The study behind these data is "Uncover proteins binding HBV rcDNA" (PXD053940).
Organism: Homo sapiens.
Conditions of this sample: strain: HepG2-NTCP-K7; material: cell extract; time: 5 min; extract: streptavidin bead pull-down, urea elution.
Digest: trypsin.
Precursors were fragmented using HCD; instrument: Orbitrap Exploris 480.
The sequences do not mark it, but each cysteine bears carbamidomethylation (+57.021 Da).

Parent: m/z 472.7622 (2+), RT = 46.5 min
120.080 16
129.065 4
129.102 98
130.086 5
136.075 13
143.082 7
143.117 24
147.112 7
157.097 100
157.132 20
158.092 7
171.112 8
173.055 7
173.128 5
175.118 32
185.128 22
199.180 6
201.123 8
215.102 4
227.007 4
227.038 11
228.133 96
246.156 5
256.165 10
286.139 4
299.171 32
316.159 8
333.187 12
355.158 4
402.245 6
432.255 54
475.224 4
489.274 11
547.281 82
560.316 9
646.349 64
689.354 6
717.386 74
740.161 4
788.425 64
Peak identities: y1 175.118, y2 246.156, y3 333.187, y4 432.255, y5 547.281, y6 646.349, y7 717.386, y8 788.425, b1 157.097, b2 228.133, b3 299.171, y1-NH3 158.092, y3-NH3 316.159, a1 129.102, int AA 143.082, int AV-CO 143.117, int AV 171.112, int VD 215.102, int AVD 286.139
Top hit: [Carbamyl]-LAAVDVSAR
How sure: 90%
Elemental formula: C39H69N13O14; Precursor error: +1.2 ppm; Matched intensity: 81%; Backbone bonds with an ion: 8 of 8; From protein: Epiplakin (EPPK1, P58107); Precursor neutral mass: 943.510 Da